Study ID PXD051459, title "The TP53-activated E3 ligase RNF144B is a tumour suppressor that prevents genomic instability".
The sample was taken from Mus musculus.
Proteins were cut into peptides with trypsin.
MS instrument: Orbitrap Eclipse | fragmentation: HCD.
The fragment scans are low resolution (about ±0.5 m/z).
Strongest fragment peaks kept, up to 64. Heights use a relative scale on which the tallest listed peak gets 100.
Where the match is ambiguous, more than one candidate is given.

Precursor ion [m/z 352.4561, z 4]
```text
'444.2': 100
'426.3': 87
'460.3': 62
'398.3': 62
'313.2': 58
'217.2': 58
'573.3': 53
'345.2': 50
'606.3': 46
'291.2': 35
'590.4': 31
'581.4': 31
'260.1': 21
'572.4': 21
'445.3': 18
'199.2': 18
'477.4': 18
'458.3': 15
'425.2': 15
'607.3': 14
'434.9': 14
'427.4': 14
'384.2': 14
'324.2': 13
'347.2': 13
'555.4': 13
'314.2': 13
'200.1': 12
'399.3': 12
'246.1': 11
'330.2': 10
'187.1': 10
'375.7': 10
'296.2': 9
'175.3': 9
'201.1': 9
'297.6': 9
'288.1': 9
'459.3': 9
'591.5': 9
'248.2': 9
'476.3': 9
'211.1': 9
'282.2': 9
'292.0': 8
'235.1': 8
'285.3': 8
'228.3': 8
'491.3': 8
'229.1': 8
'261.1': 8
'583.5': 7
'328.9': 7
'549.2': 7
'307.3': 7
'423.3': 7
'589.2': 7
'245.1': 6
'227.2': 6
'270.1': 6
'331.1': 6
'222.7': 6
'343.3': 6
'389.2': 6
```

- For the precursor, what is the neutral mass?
  Evaluating 4 × (m/z − 1.00728) gives 1405.795 Da.

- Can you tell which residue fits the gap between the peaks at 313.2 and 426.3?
  Gap of 113.1 observed, consistent with residue mass 113.1 for leucine or isoleucine (L/I).

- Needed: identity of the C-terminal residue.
  Arginine [R].

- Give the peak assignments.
  246.1 y2, 347.2 y3, 444.2 y4, 222.7 y4++, 291.2 y5++, 384.2 y6++, 434.9 y7++, 491.3 y8++, 313.2 b3, 426.3 b4, 330.2 y3-NH3, 296.2 b3-NH3, 285.3 a3, 581.4 y5 or b10++, 427.4 b4 isotope, 445.3 y4 isotope

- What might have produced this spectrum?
  RVGIITWHPTAR
Reliability: 99%

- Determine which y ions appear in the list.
  y2, y3, y4, y5, y6, y7 and y8.